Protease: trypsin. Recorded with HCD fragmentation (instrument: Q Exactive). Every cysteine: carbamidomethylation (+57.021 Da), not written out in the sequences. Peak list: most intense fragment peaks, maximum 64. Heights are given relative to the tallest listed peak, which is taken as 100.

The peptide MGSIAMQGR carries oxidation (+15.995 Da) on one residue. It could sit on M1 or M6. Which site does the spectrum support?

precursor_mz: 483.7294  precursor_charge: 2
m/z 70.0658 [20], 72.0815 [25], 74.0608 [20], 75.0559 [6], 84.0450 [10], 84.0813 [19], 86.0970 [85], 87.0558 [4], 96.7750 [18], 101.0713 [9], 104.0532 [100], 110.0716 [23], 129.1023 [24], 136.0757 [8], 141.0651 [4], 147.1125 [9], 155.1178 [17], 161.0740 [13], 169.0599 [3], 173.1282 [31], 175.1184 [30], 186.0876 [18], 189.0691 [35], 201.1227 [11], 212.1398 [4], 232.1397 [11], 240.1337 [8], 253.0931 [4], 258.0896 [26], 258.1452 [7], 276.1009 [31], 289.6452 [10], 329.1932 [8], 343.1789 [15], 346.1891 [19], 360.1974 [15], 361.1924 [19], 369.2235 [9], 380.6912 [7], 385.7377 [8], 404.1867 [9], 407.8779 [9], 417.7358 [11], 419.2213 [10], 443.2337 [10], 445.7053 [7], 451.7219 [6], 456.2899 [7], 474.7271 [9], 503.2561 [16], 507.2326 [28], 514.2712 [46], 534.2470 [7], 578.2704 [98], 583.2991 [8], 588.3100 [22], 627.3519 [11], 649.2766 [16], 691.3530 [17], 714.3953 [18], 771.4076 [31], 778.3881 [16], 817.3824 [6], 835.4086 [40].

b2 at 189.0691, y5 at 578.2704 and y8 at 835.4086 can be explained by M6 but not by M1. The modification lies on M6, hence MGSIAM[Oxidation]QGR.

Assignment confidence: very strong
Peak labels: 104.0532 -> imm. M | 578.2704 -> y5 | 86.0970 -> imm. L/I | 514.2712 -> y5-CH4SO | 835.4086 -> y8 | 189.0691 -> b2 | 276.1009 -> b3 | 771.4076 -> y8-CH4SO | 173.1282 -> internal SI-CO | 175.1184 -> y1 | 507.2326 -> y4 | 258.0896 -> b3-H2O | 186.0876 -> internal QG | 691.3530 -> y6 | 778.3881 -> y7 | 360.1974 -> y3 | 161.0740 -> a2 | 232.1397 -> y2 | 627.3519 -> y6-CH4SO | 201.1227 -> internal SI | 84.0450 -> imm. Q-NH3 | 443.2337 -> y4-CH4SO | 474.7271 -> prec-H2O++ | 101.0713 -> imm. Q | 240.1337 -> internal GSI-H2O | 258.1452 -> internal GSI | 380.6912 -> y7-H2O++